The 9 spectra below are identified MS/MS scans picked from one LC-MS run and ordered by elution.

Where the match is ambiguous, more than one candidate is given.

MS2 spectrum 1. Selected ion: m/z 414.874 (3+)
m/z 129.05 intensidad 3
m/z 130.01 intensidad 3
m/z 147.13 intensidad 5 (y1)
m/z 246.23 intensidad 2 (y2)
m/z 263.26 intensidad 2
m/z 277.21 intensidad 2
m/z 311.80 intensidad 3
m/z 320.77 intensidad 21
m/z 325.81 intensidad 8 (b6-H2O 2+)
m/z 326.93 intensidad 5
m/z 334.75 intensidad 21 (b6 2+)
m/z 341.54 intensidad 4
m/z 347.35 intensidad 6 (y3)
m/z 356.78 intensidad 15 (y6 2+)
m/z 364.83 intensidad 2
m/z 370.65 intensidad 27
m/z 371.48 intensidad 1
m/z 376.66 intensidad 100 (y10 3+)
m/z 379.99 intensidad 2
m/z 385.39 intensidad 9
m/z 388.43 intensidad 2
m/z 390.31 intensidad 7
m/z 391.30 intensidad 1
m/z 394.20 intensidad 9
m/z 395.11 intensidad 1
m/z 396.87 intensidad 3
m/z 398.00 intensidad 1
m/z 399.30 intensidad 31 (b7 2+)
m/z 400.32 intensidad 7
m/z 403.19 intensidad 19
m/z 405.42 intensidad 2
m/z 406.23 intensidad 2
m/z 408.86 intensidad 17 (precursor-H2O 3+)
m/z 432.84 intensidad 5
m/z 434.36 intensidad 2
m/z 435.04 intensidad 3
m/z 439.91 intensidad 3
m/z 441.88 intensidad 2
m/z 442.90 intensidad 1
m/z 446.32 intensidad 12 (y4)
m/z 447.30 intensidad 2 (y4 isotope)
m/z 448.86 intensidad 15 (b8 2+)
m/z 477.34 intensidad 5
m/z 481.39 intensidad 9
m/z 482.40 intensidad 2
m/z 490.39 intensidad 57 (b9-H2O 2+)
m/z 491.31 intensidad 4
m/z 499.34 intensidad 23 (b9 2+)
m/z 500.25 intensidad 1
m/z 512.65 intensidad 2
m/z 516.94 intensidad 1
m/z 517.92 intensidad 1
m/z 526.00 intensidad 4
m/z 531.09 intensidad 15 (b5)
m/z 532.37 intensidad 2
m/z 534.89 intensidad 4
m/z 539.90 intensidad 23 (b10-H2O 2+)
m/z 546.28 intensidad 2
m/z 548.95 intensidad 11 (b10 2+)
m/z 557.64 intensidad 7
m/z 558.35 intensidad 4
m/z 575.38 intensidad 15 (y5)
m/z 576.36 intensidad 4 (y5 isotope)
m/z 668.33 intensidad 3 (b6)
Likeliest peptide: DSRGDHEVTVK, probability 0.99
Order not shown by the fragments: S2-D5

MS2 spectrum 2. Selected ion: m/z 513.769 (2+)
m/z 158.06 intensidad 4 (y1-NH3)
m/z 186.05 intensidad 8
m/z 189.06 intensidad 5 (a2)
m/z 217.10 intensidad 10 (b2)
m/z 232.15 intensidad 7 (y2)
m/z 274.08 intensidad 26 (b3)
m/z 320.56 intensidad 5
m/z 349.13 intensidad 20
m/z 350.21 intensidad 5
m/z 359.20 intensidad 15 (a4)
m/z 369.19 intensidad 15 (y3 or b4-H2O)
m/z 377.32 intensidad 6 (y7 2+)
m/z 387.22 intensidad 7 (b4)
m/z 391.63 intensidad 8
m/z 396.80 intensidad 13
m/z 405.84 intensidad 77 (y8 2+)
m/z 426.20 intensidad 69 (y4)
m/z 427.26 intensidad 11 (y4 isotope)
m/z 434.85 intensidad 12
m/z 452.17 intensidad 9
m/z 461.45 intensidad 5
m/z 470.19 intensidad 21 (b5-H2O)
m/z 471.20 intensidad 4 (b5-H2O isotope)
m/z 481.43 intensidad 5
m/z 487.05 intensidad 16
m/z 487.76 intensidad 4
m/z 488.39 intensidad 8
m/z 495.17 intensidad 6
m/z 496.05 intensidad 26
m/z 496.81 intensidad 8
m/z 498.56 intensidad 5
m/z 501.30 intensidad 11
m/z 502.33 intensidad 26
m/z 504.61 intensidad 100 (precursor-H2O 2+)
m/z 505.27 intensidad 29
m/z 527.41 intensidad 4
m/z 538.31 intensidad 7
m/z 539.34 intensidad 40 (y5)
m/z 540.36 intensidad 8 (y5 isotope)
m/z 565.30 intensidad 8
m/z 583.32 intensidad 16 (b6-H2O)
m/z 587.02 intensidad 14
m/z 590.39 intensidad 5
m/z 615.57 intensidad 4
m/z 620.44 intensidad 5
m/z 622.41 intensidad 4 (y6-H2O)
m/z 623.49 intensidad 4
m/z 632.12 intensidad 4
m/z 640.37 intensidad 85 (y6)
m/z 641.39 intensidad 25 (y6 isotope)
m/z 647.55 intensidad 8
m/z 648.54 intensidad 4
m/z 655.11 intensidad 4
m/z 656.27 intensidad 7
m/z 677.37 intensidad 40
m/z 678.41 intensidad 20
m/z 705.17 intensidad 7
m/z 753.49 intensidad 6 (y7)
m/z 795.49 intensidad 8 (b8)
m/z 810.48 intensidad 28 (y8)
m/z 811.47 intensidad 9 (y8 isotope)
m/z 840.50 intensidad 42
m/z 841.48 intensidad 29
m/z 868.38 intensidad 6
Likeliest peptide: SEGLTLGHGR, probability 0.99
Order not shown by the fragments: S1-E2, G7-H8, G9-R10

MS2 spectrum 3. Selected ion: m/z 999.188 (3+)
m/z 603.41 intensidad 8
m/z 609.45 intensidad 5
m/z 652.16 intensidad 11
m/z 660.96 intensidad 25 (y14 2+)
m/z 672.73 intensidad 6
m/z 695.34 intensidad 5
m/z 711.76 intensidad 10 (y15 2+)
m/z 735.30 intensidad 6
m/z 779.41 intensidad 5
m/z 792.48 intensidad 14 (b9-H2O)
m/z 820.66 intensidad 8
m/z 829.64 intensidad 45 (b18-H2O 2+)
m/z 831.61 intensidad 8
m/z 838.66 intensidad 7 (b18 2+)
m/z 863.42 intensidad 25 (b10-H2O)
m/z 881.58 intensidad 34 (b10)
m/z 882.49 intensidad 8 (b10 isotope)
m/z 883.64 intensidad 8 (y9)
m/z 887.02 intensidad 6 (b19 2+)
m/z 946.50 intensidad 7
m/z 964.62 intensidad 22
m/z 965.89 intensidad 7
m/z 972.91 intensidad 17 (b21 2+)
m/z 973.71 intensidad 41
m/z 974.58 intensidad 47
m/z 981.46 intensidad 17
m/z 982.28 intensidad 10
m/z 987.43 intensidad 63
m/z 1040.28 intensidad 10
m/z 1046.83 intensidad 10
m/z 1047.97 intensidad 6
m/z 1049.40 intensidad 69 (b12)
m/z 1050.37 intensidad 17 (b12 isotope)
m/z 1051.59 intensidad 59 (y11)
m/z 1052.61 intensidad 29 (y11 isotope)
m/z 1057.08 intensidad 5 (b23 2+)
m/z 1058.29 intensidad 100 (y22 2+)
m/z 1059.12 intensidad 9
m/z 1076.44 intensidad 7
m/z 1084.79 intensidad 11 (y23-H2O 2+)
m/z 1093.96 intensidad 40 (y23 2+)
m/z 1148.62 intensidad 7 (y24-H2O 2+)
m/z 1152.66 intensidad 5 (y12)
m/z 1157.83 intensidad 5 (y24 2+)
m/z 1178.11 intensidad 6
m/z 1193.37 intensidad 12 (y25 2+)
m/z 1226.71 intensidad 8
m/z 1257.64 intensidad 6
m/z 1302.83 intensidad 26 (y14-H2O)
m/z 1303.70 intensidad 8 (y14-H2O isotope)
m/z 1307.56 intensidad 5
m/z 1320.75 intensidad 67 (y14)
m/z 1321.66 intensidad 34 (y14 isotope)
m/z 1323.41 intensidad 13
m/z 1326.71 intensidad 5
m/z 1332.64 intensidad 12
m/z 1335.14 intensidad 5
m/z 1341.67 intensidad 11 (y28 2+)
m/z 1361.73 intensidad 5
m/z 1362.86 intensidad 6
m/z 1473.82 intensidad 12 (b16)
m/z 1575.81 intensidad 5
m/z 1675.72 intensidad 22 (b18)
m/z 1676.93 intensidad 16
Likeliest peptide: AATAPAQAQAPAPAQQTTPATPAPAVAAETPK, probability 0.90
Order not shown by the fragments: A1-A4, P5-Q7, P11-A12, P13-Q16, P22-A23, P24-K32

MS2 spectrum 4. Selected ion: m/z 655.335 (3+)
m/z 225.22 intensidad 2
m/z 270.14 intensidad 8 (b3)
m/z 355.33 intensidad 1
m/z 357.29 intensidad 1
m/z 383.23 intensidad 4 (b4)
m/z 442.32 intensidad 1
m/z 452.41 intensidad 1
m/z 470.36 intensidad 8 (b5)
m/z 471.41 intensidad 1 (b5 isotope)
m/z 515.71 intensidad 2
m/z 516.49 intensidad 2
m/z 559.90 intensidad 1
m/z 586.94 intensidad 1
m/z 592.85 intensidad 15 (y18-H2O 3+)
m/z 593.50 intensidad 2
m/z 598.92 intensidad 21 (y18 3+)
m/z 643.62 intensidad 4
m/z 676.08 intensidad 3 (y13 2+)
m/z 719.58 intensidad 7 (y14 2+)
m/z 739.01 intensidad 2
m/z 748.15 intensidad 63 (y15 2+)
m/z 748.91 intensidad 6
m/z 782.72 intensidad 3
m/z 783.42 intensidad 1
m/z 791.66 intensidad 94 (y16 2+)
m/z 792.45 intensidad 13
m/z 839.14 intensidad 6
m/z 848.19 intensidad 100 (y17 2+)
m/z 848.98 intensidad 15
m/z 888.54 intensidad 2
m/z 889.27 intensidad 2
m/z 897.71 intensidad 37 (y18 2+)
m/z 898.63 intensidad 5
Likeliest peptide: GLVLSGSYEIAGGPMGGDKR, probability 0.90
Order not shown by the fragments: G1-L2, Y8-R20

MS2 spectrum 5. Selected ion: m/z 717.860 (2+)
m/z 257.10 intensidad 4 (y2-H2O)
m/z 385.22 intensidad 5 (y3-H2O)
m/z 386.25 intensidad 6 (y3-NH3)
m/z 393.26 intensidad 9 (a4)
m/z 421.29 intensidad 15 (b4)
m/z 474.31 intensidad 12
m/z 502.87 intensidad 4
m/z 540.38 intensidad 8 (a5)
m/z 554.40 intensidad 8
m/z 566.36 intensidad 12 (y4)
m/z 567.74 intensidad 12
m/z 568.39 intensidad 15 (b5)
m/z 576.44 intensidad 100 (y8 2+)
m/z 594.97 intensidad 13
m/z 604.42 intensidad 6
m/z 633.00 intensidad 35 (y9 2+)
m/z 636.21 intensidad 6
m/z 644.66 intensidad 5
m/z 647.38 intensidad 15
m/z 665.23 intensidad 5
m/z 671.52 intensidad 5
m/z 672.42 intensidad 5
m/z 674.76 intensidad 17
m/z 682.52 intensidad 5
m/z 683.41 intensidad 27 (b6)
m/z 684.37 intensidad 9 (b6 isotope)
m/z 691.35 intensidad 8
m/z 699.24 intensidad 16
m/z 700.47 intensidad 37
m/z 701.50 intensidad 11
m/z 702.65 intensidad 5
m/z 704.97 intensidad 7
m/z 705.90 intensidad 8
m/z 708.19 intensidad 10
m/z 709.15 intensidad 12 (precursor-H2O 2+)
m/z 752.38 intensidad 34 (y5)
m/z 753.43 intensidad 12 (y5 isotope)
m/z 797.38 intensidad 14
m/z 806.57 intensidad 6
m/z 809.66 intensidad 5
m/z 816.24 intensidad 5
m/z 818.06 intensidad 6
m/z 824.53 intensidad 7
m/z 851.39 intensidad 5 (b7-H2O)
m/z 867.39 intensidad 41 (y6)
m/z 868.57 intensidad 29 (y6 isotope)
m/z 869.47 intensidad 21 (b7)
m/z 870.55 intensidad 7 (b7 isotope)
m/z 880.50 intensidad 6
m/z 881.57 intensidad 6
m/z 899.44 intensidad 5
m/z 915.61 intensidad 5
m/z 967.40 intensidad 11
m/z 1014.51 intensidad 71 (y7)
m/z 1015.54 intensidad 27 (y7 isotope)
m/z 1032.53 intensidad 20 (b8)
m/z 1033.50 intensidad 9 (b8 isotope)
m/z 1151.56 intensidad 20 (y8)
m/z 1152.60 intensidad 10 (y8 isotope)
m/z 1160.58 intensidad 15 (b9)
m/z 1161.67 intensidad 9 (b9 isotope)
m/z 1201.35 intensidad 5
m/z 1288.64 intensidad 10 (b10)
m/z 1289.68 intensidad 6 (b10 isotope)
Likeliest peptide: GLLHFDWYQQK, probability 0.99
Order not shown by the fragments: G1-L2

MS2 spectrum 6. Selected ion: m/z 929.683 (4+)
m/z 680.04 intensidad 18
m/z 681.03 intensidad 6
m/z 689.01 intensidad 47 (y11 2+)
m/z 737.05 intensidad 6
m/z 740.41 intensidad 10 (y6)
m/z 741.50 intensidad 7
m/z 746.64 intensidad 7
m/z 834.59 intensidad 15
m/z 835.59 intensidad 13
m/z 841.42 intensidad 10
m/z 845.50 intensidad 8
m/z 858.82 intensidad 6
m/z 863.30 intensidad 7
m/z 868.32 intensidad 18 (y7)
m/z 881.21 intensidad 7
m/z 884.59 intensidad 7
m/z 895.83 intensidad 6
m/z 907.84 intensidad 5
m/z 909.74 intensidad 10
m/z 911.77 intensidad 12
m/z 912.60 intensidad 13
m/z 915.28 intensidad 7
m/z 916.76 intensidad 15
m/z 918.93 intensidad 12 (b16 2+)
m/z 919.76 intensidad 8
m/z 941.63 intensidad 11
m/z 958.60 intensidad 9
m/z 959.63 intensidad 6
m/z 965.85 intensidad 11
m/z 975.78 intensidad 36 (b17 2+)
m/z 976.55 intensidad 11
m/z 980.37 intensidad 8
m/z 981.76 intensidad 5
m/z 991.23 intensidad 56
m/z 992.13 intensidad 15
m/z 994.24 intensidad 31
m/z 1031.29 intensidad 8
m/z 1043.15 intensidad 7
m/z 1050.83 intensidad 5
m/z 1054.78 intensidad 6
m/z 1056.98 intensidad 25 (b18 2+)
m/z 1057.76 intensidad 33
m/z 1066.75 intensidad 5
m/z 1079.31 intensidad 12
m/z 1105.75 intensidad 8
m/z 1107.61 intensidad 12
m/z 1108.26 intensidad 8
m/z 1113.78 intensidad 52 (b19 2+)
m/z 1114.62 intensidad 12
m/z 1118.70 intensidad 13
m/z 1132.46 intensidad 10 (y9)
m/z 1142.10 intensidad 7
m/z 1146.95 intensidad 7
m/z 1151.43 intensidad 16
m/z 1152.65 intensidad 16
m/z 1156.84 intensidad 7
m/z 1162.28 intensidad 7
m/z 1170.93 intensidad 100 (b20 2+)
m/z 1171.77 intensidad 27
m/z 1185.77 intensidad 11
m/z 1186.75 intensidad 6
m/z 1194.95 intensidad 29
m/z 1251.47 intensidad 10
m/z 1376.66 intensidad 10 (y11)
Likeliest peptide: (pyro)-QANVTLNYFHHAITNEIYLNPM(ox)TYQNSNYDK, probability 0.90
Order not shown by the fragments: Q1-E16, P21-M22, T23-Y24, N26-K31

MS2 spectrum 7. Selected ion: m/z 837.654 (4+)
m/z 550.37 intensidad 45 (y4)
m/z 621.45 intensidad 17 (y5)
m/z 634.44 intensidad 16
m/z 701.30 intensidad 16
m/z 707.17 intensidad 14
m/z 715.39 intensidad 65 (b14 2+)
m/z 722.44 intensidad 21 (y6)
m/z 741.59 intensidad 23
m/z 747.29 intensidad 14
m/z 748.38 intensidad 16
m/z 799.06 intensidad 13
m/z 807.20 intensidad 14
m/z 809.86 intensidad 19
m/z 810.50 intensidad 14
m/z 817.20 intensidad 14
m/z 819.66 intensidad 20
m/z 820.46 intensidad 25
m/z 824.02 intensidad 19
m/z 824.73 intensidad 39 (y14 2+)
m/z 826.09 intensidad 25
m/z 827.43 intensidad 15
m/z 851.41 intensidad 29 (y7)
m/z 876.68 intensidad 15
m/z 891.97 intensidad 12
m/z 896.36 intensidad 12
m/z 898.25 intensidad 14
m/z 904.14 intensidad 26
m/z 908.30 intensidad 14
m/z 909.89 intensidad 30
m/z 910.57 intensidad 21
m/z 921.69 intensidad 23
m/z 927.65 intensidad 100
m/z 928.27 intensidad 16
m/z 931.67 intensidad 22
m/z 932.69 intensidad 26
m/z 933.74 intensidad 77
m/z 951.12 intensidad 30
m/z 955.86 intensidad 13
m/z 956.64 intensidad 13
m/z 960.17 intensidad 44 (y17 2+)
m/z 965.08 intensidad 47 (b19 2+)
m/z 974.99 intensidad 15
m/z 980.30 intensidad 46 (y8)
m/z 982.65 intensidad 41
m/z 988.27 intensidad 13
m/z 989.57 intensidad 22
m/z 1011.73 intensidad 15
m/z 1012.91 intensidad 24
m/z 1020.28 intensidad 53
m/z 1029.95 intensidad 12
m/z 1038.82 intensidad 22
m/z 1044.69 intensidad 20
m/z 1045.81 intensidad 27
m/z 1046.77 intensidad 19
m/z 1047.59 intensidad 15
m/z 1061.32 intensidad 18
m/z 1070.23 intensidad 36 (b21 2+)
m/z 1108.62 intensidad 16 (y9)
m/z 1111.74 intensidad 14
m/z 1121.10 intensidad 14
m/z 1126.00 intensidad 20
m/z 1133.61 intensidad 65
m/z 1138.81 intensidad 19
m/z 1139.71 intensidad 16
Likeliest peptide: ISMGHIATTVSDDTPSSLDPLTQEETAFLDR, probability 0.90
Order not shown by the fragments: I1-T14, P15-S17, L18-D19, P20-L21, F28-R31

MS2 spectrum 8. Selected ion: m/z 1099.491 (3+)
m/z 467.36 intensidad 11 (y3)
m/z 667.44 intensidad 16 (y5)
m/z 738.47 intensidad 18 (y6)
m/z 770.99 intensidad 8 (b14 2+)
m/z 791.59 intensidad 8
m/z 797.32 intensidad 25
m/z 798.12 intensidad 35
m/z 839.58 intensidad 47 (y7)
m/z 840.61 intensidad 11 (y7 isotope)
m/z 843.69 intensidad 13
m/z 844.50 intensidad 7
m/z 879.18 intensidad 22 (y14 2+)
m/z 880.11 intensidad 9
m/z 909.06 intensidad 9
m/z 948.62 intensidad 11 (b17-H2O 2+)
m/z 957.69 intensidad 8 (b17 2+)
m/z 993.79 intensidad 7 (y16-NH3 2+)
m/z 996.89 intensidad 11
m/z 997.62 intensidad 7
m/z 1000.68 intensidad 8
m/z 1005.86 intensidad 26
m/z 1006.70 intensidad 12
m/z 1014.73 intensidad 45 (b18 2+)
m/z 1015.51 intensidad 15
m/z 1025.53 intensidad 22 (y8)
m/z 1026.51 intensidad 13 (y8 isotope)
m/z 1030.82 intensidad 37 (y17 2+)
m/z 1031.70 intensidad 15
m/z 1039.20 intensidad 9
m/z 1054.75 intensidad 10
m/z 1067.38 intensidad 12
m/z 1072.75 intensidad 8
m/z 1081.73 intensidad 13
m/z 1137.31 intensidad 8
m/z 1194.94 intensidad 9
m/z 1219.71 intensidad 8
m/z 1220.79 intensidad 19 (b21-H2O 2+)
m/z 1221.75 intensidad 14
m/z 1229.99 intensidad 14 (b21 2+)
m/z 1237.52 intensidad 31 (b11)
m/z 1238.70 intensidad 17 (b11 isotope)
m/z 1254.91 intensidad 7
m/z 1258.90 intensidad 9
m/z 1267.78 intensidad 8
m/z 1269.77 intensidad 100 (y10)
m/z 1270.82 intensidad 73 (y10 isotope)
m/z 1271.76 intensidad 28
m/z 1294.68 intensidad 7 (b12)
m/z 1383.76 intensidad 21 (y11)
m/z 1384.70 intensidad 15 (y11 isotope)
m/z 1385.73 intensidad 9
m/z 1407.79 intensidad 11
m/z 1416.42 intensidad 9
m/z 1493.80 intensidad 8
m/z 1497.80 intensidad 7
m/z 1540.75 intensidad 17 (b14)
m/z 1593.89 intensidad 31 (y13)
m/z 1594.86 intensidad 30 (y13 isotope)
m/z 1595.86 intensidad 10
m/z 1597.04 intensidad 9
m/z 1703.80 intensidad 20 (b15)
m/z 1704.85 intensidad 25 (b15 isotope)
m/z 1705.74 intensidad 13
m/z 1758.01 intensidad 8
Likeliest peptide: YAHSESSQM(ox)TVGMDYPLNPFWTASIYER, probability 0.85; or other, probability 0.15
Order not shown by the fragments: Y1-V11, M13-D14, P16-L17, P19-F20, S24-I25, Y26-R28

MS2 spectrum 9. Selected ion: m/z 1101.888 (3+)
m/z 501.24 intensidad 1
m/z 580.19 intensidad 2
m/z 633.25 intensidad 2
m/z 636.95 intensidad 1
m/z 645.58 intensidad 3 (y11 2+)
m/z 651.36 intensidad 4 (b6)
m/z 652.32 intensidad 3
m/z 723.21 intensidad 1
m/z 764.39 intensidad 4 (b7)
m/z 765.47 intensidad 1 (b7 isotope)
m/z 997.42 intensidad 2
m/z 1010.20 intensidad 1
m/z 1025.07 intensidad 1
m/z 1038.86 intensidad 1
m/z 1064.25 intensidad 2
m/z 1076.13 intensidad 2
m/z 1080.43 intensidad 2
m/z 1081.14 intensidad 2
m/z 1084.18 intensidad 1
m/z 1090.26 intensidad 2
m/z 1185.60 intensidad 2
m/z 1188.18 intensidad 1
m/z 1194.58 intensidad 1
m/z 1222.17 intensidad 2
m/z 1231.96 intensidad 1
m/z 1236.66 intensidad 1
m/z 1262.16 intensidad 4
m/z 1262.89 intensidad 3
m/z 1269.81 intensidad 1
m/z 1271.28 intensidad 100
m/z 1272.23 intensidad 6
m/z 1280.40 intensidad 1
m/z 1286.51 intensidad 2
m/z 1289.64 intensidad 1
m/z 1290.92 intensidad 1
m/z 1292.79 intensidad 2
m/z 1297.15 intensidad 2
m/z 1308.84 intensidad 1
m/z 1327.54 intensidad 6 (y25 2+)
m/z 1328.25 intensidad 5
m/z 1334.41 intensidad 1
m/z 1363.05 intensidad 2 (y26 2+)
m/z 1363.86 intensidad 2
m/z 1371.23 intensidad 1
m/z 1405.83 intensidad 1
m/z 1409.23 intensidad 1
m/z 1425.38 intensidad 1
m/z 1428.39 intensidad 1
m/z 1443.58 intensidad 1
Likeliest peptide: (pyro)-QPIEEALPSQPVEVTGLSGVPEAGDHFYVVR, probability 0.90
Order not shown by the fragments: Q1-E5, P8-V20, P21-R31

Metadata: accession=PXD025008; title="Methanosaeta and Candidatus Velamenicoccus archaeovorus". Sample conditions: run type: fraction series; organism: Methanosaeta and Candidatus Velamenicoccus archaeovorus (enrichment culture); material: cells; medium: methanogenic medium with limonene as carbon source; extract: 10 000 S pellet (10kS cells); fraction: gel slice 04. The enzyme used for digestion was trypsin. Mass spectrometer: LTQ Orbitrap Velos. Fragmentation method: CID. Low-resolution MS/MS; allow 0.5 m/z on fragment masses.